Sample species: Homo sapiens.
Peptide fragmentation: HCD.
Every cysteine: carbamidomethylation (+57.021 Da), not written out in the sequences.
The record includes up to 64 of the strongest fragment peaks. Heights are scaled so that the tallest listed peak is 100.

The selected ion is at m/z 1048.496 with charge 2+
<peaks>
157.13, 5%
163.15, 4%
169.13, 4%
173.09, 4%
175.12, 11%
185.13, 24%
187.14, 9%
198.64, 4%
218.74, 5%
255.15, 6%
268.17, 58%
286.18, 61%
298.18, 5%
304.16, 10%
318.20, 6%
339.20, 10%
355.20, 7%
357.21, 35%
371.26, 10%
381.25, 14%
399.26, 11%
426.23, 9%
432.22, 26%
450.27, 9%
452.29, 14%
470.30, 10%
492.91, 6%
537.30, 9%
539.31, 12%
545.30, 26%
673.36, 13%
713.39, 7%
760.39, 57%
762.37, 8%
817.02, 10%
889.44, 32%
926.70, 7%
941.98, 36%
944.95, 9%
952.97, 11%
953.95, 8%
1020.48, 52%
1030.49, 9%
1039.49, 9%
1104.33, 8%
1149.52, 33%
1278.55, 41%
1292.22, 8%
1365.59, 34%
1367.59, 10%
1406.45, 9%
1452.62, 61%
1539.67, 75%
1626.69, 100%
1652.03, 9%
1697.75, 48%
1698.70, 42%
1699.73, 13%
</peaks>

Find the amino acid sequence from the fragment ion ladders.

Precursor m/z 1048.496 at 2+ works out to 2094.977 Da neutral mass.

The y series goes from the C-terminus, and its starting value is water plus a proton (19.018):
y1 175.12: +156.10 = R
y2 304.16: +129.04 = E
y3 432.22: +128.06 = Q
y4 545.30: +113.08 = L/I
y5 673.36: +128.06 = Q
y6 760.39: +87.03 = S
y7 889.44: +129.05 = E
y8 1020.48: +131.04 = M
y9 1149.52: +129.04 = E
y10 1278.55: +129.03 = E
y11 1365.59: +87.04 = S
y12 1452.62: +87.03 = S
y13 1539.67: +87.05 = S
y14 1626.69: +87.02 = S
How far from the last y ion to MH+? 469.29 = residues not identified by this step

b series (read from the N-terminus; start 1.007, a proton):
b2 185.13: +184.12 = maybe A + L/I; order not shown
b3 286.18: +101.05 = T
b4 399.26: +113.08 = L/I
b5 470.30: +71.04 = A

Combined: <gap 184.12>TLASSSSEEMESQLQER. These steps give only the mass of each gap. Mass does not tell L from I, so L stands for either.

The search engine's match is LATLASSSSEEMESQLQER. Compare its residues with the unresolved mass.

184.12: LA, 184.121 by calculation
Its calculated mass is 2094.974 Da, and the precursor gives 2094.977.

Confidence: 0.99
What each peak is:
y_14	1626.69
y_13	1539.67
y_12	1452.62
b_3	286.18
b_3-H2O	268.17
y_6	760.39
y_8	1020.48
y_10	1278.55
internal ATLA	357.21
y_11	1365.59
y_9	1149.52
y_7	889.44
y_4	545.30
y_3	432.22
b_2	185.13
b_4-H2O	381.25
b_5-H2O	452.29
y_5	673.36
b_6-H2O	539.31
b_4	399.26
y_1	175.12
b_5	470.30
y_2	304.16
a_4	371.26
p-H2O^2	1039.49
b_8-H2O	713.39
a_2	157.13
internal AT	173.09